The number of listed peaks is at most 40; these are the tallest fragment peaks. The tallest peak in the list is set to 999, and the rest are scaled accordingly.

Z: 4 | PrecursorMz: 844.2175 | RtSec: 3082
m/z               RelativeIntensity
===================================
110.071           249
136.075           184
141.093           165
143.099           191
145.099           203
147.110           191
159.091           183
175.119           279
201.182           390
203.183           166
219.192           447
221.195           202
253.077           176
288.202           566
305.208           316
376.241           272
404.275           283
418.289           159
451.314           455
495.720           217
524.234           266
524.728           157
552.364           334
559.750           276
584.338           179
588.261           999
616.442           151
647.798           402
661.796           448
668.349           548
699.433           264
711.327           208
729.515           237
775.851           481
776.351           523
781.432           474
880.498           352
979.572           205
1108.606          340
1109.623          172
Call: VTASGPGLEPEGVVINK[iTRAQ8plex]PTYFDVFTK[iTRAQ8plex]
Confidence: uncertain, 60%
Other candidates: something else [uncertain, 40%]
Neutral mass: 3372.841 Da
Labelled peaks: 451.314 [y1], 552.364 [y2], 699.433 [y3], 136.075 [imm(Y)]

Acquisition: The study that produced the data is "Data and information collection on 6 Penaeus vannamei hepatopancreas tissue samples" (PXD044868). The sample is from Penaeus vannamei. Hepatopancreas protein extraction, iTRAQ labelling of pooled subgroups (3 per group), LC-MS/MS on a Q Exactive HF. Conditions of this sample: material: hepatopancreas; treatment: white spot syndrome virus infection; time: 12 h post infection. The proteins were cleaved with trypsin. The instrument in this experiment was Q Exactive HF.